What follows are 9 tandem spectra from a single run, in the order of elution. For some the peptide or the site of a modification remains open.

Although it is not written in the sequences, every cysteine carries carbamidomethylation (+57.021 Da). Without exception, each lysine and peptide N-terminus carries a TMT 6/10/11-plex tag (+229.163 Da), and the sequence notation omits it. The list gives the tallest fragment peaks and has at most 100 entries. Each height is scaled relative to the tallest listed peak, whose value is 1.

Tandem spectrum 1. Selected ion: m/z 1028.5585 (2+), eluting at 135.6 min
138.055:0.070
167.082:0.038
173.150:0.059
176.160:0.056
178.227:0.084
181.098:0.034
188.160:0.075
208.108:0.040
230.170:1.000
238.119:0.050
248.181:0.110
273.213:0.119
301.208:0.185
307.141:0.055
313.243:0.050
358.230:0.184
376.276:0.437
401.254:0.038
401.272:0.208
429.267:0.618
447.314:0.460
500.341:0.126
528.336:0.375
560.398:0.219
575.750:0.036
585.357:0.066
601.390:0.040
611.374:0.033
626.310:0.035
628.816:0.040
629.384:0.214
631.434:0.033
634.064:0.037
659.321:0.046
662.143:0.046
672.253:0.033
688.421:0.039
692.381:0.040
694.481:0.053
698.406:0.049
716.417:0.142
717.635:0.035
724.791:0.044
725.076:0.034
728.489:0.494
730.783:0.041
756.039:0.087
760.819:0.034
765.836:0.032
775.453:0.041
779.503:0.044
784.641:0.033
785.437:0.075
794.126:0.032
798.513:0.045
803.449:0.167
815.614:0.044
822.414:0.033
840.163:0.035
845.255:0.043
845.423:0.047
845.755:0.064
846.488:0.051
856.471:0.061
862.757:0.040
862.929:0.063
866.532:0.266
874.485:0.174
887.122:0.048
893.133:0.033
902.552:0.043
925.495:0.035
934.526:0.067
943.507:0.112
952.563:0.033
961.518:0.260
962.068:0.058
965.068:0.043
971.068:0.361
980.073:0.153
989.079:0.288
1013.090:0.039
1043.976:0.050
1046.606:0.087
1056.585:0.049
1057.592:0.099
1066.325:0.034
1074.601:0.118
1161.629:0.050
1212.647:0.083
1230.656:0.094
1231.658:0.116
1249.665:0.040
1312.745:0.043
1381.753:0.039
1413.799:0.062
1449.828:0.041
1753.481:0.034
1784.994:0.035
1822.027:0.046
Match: AGAVTSSASLSS(ph)PALAK (98%)
Modifications: phosphorylation on S12
Elemental formula: C80[13C]8H153N20[15N]2O31P
Mass error: +0.3 ppm
Stretches of unproven order: none
Ion assignments:
230.170,tag ion
273.213,a1
301.208,b1
358.230,b2
376.276,y1
401.272,a3
429.267,b3
447.314,y2
500.341,a4
528.336,b4
560.398,y3
601.390,a5
611.374,b5-H2O
629.384,b5
631.434,y4
688.421,a6
698.406,b6-H2O
716.417,b6
728.489,y5
775.453,a7
785.437,b7-H2O
803.449,b7
846.488,a8
856.471,b8-H2O
874.485,b8
943.507,b9-H2O
961.518,b9
1046.606,a10
1056.585,b10-H2O
1074.601,b10
1161.629,b11
1230.656,b12-H3PO4
1231.658,b12-H3PO4 isotope

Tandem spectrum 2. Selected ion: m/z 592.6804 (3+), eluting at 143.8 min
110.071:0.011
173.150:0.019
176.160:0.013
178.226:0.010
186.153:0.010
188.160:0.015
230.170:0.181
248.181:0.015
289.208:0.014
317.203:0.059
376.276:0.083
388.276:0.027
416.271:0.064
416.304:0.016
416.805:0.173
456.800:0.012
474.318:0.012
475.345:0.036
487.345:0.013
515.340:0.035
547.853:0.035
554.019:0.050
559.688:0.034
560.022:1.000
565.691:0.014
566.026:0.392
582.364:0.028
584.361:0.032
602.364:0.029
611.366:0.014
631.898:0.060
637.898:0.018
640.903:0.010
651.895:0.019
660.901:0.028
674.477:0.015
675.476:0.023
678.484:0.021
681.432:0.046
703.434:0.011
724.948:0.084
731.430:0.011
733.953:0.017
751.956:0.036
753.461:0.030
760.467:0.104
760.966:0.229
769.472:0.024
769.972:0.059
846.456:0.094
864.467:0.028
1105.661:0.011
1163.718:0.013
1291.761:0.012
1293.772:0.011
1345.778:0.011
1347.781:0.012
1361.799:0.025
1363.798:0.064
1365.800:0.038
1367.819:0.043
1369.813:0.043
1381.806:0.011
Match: SVVS(ph)FDKVK (99%)
Modifications: phosphorylation on S4
Elemental formula: C70[13C]12H138N14[15N]3O23P
Mass error: -0.5 ppm
Stretches of unproven order: none
Ion assignments:
230.170,tag ion
289.208,a1
317.203,b1
376.276,y1
388.276,a2
416.271,b2
416.805,y3^2+
474.318,y4^2+
475.345,y2
487.345,a3
515.340,b3
547.853,y5^2+
560.022,precursor-H3PO4^3+
582.364,y6-H3PO4^2+
584.361,b4-H3PO4
602.364,b7-H3PO4^2+
631.898,y7-H3PO4^2+
651.895,b8-H3PO4^2+
681.432,y8-H3PO4^2+
731.430,b5-H3PO4
846.456,b6-H3PO4
1163.718,y6-H3PO4

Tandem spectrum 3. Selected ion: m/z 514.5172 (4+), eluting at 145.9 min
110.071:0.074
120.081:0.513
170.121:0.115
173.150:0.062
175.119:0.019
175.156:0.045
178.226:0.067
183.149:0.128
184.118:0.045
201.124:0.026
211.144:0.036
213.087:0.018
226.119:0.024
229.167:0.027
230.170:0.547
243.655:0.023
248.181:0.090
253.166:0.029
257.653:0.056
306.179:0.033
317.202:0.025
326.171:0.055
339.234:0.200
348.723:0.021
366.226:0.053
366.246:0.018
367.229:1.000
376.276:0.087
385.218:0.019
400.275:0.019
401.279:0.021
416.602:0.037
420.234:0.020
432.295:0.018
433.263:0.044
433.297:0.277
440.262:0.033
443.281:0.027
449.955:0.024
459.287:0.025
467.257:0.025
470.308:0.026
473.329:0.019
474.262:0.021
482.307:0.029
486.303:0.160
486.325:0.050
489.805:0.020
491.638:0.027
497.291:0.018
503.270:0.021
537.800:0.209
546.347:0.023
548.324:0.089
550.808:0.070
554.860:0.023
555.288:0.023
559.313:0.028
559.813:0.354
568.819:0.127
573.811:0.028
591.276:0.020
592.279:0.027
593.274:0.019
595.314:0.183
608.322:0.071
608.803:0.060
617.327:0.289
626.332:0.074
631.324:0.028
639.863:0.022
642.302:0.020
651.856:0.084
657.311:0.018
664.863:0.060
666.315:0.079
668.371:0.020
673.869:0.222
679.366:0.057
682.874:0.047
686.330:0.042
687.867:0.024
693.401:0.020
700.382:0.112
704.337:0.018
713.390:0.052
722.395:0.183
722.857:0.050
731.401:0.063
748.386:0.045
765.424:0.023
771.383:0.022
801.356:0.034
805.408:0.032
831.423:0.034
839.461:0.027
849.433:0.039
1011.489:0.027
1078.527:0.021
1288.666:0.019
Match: HFPLDLRTS(ph)MDGK (75%) / HFPLDLRT(ph)SMDGK (20%)
Same sequence; the site is what is uncertain.
Ion assignments for the first candidate:
110.071,immonium H
120.081,immonium F
183.149,internal PL-CO
184.118,b1^2+
211.144,internal PL
230.170,tag ion
257.653,b2^2+
306.179,b3^2+
326.171,internal PLD
339.234,a1
367.229,b1
376.276,y1
385.218,internal DLR
420.234,b5^2+
433.297,y2
486.303,a2
503.270,y7-H3PO4^2+
548.324,y3
559.813,y8-H3PO4^2+
608.803,y8^2+
617.327,y9-H3PO4^2+
639.863,b9-H3PO4^2+
657.311,y9-H2O^2+
666.315,y9^2+
673.869,y10-H3PO4^2+
679.366,y4
722.395,y11-H3PO4^2+
722.857,y10^2+
748.386,y5-H3PO4
771.383,y11^2+
839.461,b5
849.433,y6-H3PO4

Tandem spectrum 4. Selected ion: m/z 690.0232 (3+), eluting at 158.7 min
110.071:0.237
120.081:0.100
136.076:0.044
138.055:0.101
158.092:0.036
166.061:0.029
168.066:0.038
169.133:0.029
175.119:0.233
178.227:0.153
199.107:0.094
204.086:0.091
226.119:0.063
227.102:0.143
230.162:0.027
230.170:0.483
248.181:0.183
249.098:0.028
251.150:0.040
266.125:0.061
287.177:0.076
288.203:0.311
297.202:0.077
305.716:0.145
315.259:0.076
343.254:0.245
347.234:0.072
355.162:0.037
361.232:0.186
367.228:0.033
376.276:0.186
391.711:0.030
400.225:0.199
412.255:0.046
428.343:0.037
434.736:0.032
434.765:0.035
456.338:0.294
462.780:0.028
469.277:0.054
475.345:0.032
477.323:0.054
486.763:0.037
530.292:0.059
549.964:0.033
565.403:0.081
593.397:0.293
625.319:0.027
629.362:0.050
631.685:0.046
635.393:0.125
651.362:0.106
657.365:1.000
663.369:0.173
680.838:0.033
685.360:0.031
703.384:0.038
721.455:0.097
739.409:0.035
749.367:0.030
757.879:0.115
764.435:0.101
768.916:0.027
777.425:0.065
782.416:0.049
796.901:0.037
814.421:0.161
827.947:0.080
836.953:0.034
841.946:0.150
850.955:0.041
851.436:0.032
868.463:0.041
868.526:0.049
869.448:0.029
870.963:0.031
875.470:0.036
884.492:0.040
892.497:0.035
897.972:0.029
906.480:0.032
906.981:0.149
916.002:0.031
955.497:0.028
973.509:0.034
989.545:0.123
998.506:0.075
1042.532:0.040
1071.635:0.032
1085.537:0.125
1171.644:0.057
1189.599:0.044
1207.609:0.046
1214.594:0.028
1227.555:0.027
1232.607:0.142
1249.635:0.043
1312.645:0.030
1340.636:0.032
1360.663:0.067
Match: LLHQFSFS(ph)PEREIR (60%) / LLHQFS(ph)FSPEREIR (40%)
Same sequence; the site is what is uncertain.
Ion assignments for the first candidate:
110.071,immonium H
120.081,immonium F
158.092,y1-NH3
175.119,y1
199.107,internal PE-CO
227.102,internal PE
230.170,tag ion
251.150,internal LH
266.125,internal HQ
287.177,y4^2+
288.203,y2
297.202,b3^2+
315.259,a1
343.254,b1
361.232,b4^2+
391.711,y6-NH3^2+
400.225,y6^2+
428.343,a2
434.736,y7-H3PO4^2+
434.765,b5^2+
456.338,b2
469.277,b6-H2O^2+
565.403,a3
593.397,b3
625.319,y10-H3PO4^2+
657.365,precursor-H3PO4^3+
685.360,y5-NH3
721.455,b4
757.879,y12-H3PO4^2+
777.425,b11-H3PO4^2+
782.416,y6-NH3
814.421,y13-H3PO4^2+
841.946,b12-H3PO4^2+
868.463,y7-H3PO4
868.526,b5
1171.644,b8-H3PO4
1249.635,y10-H3PO4

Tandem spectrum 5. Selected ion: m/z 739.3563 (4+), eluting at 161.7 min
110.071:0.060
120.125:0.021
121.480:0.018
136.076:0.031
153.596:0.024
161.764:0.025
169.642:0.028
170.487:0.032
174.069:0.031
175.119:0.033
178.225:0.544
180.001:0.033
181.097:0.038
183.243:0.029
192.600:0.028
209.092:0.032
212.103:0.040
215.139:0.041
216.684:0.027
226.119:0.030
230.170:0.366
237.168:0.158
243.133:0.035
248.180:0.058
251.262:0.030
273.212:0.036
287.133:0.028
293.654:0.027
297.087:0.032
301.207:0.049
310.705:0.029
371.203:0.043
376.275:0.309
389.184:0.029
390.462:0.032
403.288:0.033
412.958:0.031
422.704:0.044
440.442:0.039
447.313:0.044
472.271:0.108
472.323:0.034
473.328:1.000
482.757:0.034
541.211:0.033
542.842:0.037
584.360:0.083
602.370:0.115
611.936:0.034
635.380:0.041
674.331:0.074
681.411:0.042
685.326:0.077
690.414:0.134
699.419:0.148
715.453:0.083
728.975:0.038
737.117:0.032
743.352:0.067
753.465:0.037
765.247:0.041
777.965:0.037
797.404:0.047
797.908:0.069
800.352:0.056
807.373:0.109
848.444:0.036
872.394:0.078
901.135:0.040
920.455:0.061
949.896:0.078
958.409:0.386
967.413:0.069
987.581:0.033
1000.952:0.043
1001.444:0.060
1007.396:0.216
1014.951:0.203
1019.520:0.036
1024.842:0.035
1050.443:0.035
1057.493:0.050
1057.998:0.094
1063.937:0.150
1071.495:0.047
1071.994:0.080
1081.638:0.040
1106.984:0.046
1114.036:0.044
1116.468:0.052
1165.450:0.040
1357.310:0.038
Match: AGNSDS(ph)EEDDANERVDLILEPK (95%)
Modifications: phosphorylation on S6
Elemental formula: C114[13C]8H199N30[15N]2O50P
Mass error: +0.0 ppm
Stretches of unproven order: G2-N3, S4-D5, S6-D16
Ion assignments:
215.139,internal LE-CO
230.170,tag ion
237.168,y2^2+
243.133,internal LE
273.212,a1
301.207,b1
371.203,internal RVD
376.275,y1
472.271,b3
473.328,y2
584.360,y3-H2O
602.370,y3
674.331,b5
715.453,y4
743.352,b6-H3PO4
872.394,b7-H3PO4
958.409,b16-H3PO4^2+
1001.444,b8-H3PO4
1007.396,b16^2+
1014.951,b17-H3PO4^2+
1063.937,b17^2+
1071.495,b18-H3PO4^2+
1071.994,b18-H3PO4^2+ isotope
1116.468,b9-H3PO4

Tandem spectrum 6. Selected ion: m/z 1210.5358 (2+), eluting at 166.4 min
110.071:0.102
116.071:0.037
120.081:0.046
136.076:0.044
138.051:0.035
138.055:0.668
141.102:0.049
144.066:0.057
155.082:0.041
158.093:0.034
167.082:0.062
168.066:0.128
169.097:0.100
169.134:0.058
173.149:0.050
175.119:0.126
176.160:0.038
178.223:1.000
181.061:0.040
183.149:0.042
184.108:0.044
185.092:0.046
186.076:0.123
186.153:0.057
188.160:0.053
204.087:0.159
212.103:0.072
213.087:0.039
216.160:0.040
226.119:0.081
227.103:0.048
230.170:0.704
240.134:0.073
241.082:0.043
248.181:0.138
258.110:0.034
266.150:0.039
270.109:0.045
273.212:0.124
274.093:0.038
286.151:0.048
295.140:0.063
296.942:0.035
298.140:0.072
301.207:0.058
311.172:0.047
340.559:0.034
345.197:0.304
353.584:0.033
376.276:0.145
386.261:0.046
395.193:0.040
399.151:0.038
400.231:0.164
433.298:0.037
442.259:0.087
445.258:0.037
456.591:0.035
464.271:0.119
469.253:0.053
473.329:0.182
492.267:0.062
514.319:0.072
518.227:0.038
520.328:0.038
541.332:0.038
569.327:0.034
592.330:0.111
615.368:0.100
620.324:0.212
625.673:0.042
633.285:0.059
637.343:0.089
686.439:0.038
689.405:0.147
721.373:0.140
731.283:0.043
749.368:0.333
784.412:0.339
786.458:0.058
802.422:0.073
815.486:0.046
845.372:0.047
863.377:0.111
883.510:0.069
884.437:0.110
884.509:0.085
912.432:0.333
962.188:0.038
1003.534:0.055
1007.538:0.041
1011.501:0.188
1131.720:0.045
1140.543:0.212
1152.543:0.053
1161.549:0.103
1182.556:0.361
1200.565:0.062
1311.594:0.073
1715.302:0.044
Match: DFQEYVEPGEDFPAS(ph)PQR (99%)
Modifications: phosphorylation on S15
Elemental formula: C102[13C]4H152N24[15N]O38P
Mass error: -0.1 ppm
Stretches of unproven order: P8-S15, P16-Q17
Ion assignments:
120.081,immonium F
136.076,immonium Y
158.093,y1-NH3
175.119,y1
230.170,tag ion
286.151,y2-NH3
345.197,b1
399.151,internal PGED
400.231,y3
464.271,a2
469.253,y4-H3PO4
492.267,b2
592.330,a3
620.324,b3
637.343,y6-H3PO4
721.373,a4
749.368,b4
784.412,y7-H3PO4
884.437,a5
912.432,b5
1011.501,b6
1140.543,b7
1161.549,precursor-H3PO4^2+
1182.556,y11-H3PO4
1311.594,y12-H3PO4

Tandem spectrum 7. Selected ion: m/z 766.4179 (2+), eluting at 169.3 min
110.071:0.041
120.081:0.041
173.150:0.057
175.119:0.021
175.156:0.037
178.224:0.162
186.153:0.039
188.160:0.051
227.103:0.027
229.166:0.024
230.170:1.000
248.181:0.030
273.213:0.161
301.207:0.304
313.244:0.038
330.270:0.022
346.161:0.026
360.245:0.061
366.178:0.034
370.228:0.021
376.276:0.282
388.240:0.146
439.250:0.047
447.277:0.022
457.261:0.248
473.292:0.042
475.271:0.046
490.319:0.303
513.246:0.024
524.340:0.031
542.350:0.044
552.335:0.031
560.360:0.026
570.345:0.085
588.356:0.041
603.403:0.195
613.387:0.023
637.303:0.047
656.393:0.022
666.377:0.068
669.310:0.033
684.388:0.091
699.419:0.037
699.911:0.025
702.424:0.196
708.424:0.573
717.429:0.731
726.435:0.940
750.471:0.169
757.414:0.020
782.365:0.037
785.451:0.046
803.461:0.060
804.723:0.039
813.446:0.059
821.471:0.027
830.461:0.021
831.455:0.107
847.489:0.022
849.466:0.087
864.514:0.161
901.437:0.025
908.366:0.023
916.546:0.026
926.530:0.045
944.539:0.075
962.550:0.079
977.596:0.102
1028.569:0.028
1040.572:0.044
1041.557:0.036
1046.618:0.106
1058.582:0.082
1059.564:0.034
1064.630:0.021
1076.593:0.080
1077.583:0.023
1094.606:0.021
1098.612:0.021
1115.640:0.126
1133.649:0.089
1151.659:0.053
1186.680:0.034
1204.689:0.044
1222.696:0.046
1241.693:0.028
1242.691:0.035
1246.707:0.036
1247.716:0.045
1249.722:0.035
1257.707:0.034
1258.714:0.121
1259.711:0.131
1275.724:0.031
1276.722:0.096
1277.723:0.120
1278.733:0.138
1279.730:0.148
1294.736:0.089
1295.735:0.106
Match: ASS(ph)LNFLNK (95%)
Modifications: phosphorylation on S3
Elemental formula: C60[13C]8H113N14[15N]2O21P
Mass error: -0.0 ppm
Stretches of unproven order: none
Ion assignments:
120.081,immonium F
230.170,tag ion
273.213,a1
301.207,b1
360.245,a2
370.228,b2-H2O
376.276,y1
388.240,b2
457.261,b3-H3PO4
473.292,y2-NH3
490.319,y2
570.345,b4-H3PO4
603.403,y3
684.388,b5-H3PO4
717.429,precursor-H3PO4^2+
750.471,y4
757.414,precursor-H2O^2+
782.365,b5
831.455,b6-H3PO4
847.489,y5-NH3
864.514,y5
944.539,b7-H3PO4
977.596,y6
1046.618,y7-H3PO4
1058.582,b8-H3PO4
1133.649,y8-H3PO4

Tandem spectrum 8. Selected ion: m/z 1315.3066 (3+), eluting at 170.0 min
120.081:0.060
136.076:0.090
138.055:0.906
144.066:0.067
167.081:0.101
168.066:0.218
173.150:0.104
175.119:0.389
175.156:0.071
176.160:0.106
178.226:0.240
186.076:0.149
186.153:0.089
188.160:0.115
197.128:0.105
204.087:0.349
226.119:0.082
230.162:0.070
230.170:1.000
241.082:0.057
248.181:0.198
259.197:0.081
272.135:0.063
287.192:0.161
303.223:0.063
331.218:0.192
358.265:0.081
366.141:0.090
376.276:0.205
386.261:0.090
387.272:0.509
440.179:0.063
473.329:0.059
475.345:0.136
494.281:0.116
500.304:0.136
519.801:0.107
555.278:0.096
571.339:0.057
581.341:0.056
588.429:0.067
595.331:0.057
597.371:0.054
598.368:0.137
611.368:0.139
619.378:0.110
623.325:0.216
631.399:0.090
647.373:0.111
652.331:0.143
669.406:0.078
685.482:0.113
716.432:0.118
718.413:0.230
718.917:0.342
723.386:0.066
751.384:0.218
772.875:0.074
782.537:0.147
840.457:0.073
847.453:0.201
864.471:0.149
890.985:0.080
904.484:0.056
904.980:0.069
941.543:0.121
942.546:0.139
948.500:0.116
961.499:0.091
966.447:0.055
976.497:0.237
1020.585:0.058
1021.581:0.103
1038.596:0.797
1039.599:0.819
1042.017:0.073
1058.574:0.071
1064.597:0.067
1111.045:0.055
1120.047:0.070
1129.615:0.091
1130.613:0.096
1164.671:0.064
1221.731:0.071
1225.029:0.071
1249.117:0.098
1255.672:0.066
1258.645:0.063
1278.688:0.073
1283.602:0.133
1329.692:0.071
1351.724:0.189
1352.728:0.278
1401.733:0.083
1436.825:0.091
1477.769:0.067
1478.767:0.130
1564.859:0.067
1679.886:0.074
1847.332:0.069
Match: TYEQIKVDENENCSSLGS(ph)PSEPPQTLDLVR (85%) / TYEQIKVDENENCS(ph)SLGSPSEPPQTLDLVR (5%) / TYEQIKVDENENCSS(ph)LGSPSEPPQTLDLVR (5%)
Same sequence; the site is what is uncertain.
Modifications: phosphorylation on S18
Elemental formula: C159[13C]8H270N41[15N]2O62PS
Mass error: +0.4 ppm
Stretches of unproven order: V7-D8, N10-E11, C13-S18, P19-E21, P23-Q24, T25-D27, L28-V29
Ion assignments for the first candidate:
136.076,immonium Y
175.119,y1
230.170,tag ion
303.223,a1
331.218,b1
387.272,y3
494.281,b2
519.801,y9^2+
555.278,internal PQTLD
595.331,a3
597.371,y5-H2O
611.368,b6^2+
623.325,b3
652.331,internal PPQTLD
716.432,y6
718.413,b8^2+
718.917,b8^2+ isotope
723.386,a4
751.384,b4
864.471,b5
904.484,b11^2+
904.980,b11^2+ isotope
941.543,y8
942.546,y8 isotope
961.499,b12^2+
1020.585,y9-H2O
1038.596,y9
1039.599,y9 isotope
1221.731,b6
1351.724,y12
1352.728,y12 isotope
1477.769,y14-H3PO4
1564.859,b9

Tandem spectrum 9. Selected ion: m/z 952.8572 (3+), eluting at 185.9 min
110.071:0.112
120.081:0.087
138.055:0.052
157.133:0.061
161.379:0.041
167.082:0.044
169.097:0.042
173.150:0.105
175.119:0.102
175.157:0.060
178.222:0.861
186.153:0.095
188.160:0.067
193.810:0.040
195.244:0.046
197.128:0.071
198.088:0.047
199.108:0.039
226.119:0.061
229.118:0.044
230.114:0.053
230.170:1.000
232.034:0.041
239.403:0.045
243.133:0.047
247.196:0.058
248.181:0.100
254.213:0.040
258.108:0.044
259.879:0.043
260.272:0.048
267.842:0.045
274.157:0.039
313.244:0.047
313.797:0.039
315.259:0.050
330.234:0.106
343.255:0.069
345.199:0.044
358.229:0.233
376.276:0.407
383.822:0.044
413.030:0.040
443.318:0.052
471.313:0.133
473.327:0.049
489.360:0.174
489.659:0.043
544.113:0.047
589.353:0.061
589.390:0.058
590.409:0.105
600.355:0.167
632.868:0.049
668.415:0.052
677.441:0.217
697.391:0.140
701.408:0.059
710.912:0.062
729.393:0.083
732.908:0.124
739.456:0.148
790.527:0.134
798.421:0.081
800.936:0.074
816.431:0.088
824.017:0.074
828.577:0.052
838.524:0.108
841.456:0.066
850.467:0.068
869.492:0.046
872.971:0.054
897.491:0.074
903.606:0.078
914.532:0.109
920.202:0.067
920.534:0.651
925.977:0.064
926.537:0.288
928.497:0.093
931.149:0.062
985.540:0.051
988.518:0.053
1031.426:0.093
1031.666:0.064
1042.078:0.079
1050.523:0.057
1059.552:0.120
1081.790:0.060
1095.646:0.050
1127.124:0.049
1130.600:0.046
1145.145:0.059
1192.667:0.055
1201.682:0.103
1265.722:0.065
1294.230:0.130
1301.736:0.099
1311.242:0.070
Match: QLEESVS(ph)EKEQQLLSTLK (65%) / QLEES(ph)VSEKEQQLLSTLK (30%)
Same sequence; the site is what is uncertain.
Ion assignments for the first candidate:
230.170,tag ion
330.234,a1
358.229,b1
376.276,y1
443.318,a2
471.313,b2
489.360,y2
590.409,y3
600.355,b3
677.441,y4
701.408,a4
729.393,b4
790.527,y5
798.421,b5-H2O
816.431,b5
897.491,b6-H2O
903.606,y6
920.202,precursor-H3PO4^3+
928.497,b12-H3PO4^2+
1031.666,y7

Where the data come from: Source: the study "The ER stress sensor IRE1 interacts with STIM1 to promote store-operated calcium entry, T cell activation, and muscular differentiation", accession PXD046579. Species sampled: Mus musculus. Phosphoproteomic comparison of IRE1 knockout mouse embryonic fibroblasts with knockout cells re-expressing HA-tagged IRE1, grown in 25 mM glucose medium. Biological replicates of both genotypes were TMT-labelled, pooled and analysed in a single multiplexed run after phosphopeptide enrichment. Sample details: strain: mouse embryonic fibroblasts; material: cells; medium: 25 mM glucose medium; extract: Fe-NTA phosphopeptide enrichment; mixed genotypes: IRE1 knockout and IRE1 knockout with IRE1-HA re-expression. The proteins were cleaved with trypsin. The spectra come from Orbitrap Fusion Lumos, and fragmentation was by HCD.